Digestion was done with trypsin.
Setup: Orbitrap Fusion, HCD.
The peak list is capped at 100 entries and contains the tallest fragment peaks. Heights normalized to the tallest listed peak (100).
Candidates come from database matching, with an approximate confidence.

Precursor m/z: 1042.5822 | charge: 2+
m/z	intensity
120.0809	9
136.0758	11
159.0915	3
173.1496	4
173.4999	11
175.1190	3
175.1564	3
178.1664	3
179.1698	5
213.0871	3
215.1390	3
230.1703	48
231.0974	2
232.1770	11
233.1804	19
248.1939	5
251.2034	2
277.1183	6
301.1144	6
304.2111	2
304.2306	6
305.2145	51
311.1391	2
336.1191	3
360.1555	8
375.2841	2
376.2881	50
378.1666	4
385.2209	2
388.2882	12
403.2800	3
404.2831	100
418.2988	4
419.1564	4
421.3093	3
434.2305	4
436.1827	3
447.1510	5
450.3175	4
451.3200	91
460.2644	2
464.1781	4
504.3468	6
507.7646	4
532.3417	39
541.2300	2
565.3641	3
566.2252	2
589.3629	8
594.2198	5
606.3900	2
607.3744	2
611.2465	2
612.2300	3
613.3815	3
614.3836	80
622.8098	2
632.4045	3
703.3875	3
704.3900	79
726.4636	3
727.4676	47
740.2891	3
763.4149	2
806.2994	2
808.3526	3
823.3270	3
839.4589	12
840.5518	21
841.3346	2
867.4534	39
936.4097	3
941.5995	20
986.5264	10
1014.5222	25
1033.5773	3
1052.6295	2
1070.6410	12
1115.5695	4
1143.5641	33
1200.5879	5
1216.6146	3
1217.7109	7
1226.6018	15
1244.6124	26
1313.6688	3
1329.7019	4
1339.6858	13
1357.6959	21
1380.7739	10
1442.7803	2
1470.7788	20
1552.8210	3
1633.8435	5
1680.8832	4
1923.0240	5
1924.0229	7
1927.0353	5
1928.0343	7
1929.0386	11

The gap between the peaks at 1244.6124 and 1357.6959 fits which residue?
Gap of 113.0835 observed, consistent with residue mass 113.0841 for leucine or isoleucine (L/I).

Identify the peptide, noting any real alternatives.
[TMTpro]-VQGDYFETLLYK[TMTpro]
Probability: 99%

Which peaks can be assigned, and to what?
- 120.0809: imm. F
- 136.0758: imm. Y
- 213.0871: int. ET-18
- 215.1390: int. TL
- 231.0974: int. ET
- 277.1183: int. FE
- 301.1144: int. QGD
- 305.2145: tag ion
- 311.1391: int. YF
- 336.1191: int. GDY
- 360.1555: int. FET-18
- 376.2881: a1
- 378.1666: int. FET
- 404.2831: b1
- 451.3200: y1
- 464.1781: int. QGDY
- 504.3468: a2
- 532.3417: b2
- 541.2300: int. YFET
- 589.3629: b3
- 614.3836: y2
- 704.3900: b4
- 727.4676: y3
- 839.4589: a5
- 840.5518: y4
- 867.4534: b5
- 941.5995: y5
- 986.5264: a6
- 1014.5222: b6
- 1033.5773: precursor-18^2
- 1052.6295: y6-18
- 1070.6410: y6
- 1115.5695: a7
- 1143.5641: b7
- 1216.6146: a8
- 1217.7109: y7
- 1226.6018: b8-18
- 1244.6124: b8
- 1329.7019: a9
- 1339.6858: b9-18
- 1357.6959: b9
- 1380.7739: y8
- 1442.7803: a10
- 1470.7788: b10
- 1552.8210: y10
- 1633.8435: b11
- 1680.8832: y11

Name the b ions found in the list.
b1, b2, b3, b4, b5, b6, b7, b8, b9, b10 and b11.

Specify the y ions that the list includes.
y1, y2, y3, y4, y5, y6, y7, y8, y10 and y11.